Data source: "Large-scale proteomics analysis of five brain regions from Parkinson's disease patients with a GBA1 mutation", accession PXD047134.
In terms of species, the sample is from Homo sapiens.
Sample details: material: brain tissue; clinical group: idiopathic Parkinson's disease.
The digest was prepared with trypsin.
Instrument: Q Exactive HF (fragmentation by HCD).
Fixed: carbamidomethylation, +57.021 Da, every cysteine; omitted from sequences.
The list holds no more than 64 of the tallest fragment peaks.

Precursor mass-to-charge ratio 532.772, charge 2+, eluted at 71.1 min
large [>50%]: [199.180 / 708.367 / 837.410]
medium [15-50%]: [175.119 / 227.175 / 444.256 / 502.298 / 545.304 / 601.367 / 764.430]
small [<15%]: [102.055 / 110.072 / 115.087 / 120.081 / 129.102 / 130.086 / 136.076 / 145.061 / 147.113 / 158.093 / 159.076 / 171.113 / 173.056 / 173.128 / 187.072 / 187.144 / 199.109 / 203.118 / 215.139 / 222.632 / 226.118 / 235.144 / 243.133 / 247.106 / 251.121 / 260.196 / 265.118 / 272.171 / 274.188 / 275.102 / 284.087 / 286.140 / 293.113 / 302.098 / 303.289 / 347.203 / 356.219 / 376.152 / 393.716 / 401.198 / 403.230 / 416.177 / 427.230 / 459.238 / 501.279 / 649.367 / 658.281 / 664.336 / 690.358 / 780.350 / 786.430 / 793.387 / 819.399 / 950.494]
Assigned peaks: 110.07 = Imm-H, 120.08 = Imm-F, 129.10 = y1-H2O, 130.09 = y1-NH3, 147.11 = y1, 251.12 = a2, 260.20 = y2, 393.72 = y6^2, 416.18 = b3, 459.24 = y7^2, 649.37 = y5, 658.28 = b5, 786.43 = y6
Best match: FMHNQFLK
ID confidence: 0.90
Alternative assignments: -
Chemical formula: C50H73N13O11S
Calculated monoisotopic mass: 1063.5273 Da
Matched intensity: 11%
Bond coverage: 6 of 7
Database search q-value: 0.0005
Taxon: Homo sapiens
Neutral mass: 1063.529 Da
Residues whose order the peaks leave open: N4-Q5
Probable co-eluting peptide: DGEYVVEVR (2+), giving 173.06 = b2, 175.12 = y1, 274.19 = y2, 302.10 = b3, 403.23 = y3, 502.30 = y4, 601.37 = y5, 764.43 = y6, 950.49 = y8